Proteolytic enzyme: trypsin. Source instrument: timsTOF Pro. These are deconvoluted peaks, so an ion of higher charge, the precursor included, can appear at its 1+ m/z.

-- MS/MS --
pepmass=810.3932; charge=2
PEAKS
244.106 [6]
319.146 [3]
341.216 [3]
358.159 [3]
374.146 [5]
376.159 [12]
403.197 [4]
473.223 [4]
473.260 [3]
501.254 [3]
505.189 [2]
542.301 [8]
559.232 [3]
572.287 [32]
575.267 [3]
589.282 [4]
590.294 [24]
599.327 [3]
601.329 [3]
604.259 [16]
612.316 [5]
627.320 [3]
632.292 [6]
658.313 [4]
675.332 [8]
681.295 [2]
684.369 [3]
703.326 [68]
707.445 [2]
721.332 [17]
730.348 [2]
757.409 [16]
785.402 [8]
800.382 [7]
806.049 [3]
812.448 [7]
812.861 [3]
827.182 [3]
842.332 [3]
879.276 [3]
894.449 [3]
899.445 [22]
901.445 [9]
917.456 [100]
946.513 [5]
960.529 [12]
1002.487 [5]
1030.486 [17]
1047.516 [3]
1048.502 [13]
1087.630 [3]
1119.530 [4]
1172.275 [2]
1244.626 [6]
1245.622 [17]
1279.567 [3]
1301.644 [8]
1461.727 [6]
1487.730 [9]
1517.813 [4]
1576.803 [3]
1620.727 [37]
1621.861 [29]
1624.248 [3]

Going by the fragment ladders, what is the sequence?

Precursor record: m/z 810.3932 | charge 2+ | neutral mass 1618.772 Da.

The y series goes from the C-terminus, and its starting value is water plus a proton (19.018):
y2 319.146: +300.128 = a gap that could be H + Y, or N + W
y3 376.159: +57.013 = G
y(n) 590.294: +214.135 = a gap that could be L/I + T
y(n) 721.332: +131.038 = M
y(n) 917.456: +196.124 = a gap that could be P + V
y(n) 1048.502: +131.046 = M
y(n) 1119.530: +71.028 = A
y(n) 1279.567: +160.037 = C(+57.02)
Last y -> MH+ (whole peptide): 340.21 = an unassigned stretch

b series from the N-terminal end, starting value H+ (1.007):
b(n) 341.216: +340.209 = an unassigned stretch
b(n) 501.254: +160.038 = C(+57.02)
b(n) 572.287: +71.033 = A
b(n) 703.326: +131.039 = M
b(n) 800.382: +97.056 = P
b(n) 899.445: +99.063 = V
b(n) 1030.486: +131.041 = M
b(n) 1244.626: +214.140 = a gap that could be L/I + T
b(n) 1301.644: +57.018 = G
b(n) 1487.730: +186.086 = W
The whole peptide (MH+ - H2O) lies 114.04 above the last b ion, matching N

Combined: [340.209]C[+57.0215]AMPVM[214.140]GWN. These steps give only the mass of each gap.

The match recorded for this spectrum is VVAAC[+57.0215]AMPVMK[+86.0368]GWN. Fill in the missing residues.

The gap of 340.209 is VVAA, calculated 340.211.
The gap of 214.140 is K[+86.0368], calculated 214.132.
The peptide's calculated mass is 1618.767 Da.

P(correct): 90%
Interpreted peaks:
y7 917.456
b7 703.326
b6 572.287
y4 590.294
b9 899.445
b10 1030.486
y5 721.332
y8 1048.502
y3 376.159
b13 1487.730
internal PVMK[+86.0368] 542.301
a7 675.332
b12 1301.644
internal PVMK[+86.0368]GW 785.402
b8 800.382
internal GW 244.106
b11 1244.626
internal MK[+86.0368]GW 589.282
y9 1119.530
internal PVMK[+86.0368]G 599.327
b4 341.216
y2 319.146
b5 501.254
y10 1279.567